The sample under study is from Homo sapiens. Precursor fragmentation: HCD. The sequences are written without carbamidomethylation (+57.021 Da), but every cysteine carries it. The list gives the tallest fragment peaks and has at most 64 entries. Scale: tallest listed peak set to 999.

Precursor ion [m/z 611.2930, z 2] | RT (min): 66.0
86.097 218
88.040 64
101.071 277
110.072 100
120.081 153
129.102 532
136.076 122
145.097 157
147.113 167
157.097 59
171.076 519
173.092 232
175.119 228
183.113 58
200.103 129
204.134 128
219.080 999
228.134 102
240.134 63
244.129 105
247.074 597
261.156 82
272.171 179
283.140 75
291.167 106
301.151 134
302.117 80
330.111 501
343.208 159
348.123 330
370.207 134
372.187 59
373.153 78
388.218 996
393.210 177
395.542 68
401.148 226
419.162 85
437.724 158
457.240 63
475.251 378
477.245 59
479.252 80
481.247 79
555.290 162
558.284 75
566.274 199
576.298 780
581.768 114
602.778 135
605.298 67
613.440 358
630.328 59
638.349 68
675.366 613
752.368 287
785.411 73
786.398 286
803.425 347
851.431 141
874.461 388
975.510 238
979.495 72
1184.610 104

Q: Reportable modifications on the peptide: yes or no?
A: Modifications to report: none.

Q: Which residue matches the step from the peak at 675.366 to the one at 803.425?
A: The two peaks differ by 128.059; this matches glutamine (Q), residue mass 128.059.

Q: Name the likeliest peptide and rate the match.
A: DMTAQVTSPSGK
Confidence: 0.99

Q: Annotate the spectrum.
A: 147.113 is y1, 204.134 is y2, 291.167 is y3, 388.218 is y4, 475.251 is y5, 576.298 is y6, 675.366 is y7, 803.425 is y8, 874.461 is y9, 975.510 is y10, 247.074 is b2, 348.123 is b3, 419.162 is b4, 129.102 is y1-H2O, 370.207 is y4-H2O, 457.240 is y5-H2O, 558.284 is y6-H2O, 785.411 is y8-H2O, 786.398 is y8-NH3, 393.210 is y8-H2O++, 479.252 is y10-H2O++, 330.111 is b3-H2O, 401.148 is b4-H2O, 88.040 is a1, 219.080 is a2, 602.778 is p-NH3++, 145.097 is int TA-CO, 173.092 is int TA, 200.103 is int AQ, 228.134 is int QV, 283.140 is int TAQ-H2O, 301.151 is int TAQ, 101.071 is imm Q

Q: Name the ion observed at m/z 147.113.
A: The identity of the m/z 147.113 peak is y1: the last residue (K), charge 1+.

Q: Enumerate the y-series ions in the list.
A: y1, y2, y3, y4, y5, y6, y7, y8, y9 and y10.